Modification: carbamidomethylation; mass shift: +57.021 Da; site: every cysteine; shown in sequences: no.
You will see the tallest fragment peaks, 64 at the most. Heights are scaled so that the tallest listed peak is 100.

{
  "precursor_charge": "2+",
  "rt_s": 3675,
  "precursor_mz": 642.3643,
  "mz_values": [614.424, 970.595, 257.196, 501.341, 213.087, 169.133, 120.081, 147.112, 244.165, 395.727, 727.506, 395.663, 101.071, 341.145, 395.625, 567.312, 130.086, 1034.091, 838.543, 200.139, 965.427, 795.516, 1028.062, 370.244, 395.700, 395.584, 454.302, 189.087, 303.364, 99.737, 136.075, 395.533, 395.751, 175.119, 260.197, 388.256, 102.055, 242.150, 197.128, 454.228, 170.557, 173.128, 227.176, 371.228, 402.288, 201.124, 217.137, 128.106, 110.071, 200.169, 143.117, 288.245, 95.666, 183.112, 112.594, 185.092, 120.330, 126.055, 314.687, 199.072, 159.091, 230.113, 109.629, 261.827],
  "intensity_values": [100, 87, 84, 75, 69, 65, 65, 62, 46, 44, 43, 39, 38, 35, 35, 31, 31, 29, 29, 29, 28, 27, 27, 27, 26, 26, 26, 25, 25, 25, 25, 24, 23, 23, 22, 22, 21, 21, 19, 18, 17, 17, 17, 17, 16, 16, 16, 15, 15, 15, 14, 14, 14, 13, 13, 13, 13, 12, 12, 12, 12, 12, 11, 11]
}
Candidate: ESPDQLLIQLK [confident, 99%]
Chemical formula: C57H98N14O19
Calculated monoisotopic mass: 1282.7133 Da
Cleavages seen: 7 of 10
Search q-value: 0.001
Measured neutral mass: 1282.714 Da
Residues whose order the peaks leave open: E1-P3, D4-Q5
Fragment ions:
imm Q	101.07
a_1	102.06
y_1-NH3	130.09
y_1	147.11
a_2	189.09
b_2-H2O	199.07
y_2	260.20
internal PDQ	341.15
y_3-H2O	370.24
y_3-NH3	371.23
y_3	388.26
internal PDQL	454.23
y_4	501.34
internal PDQLL	567.31
y_5	614.42
y_6	727.51
y_7-NH3	838.54
y_8	970.60

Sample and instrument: Sample source (organism): Schistosoma mansoni. Conditions of this sample: material: esophageal fragment of adult worm; time: adult, 45 days after mouse infection. The protein sample was treated with trypsin for digestion. Analysis was carried out on Q Exactive HF.